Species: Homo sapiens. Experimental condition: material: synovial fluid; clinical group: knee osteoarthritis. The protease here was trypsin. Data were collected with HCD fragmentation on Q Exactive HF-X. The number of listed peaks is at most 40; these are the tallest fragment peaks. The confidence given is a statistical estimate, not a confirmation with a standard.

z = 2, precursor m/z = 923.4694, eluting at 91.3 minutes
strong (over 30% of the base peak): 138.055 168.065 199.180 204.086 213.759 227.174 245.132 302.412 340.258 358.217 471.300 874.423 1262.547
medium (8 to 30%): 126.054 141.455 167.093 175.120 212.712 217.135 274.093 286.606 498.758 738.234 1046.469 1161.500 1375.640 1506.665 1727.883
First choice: ILIMLTDGDPTEGVTDR - 99%
Modifications: none
Elemental formula: C78H132N20O29S
Share of listed intensity explained: 56%
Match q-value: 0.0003
Species: Homo sapiens
Peptide ends: one end was not made by the enzyme
Stretches of unproven order: G8-D9, P10-D16
Explained peaks:
ion	m/z
y1	175.120
a2	199.180
internal IM-CO	217.135
b2	227.174
internal IM	245.132
b3	340.258
internal LIM	358.217
b4	471.300
y8	874.423
y10	1046.469
y11	1161.500
y12	1262.547
y13	1375.640
y14	1506.665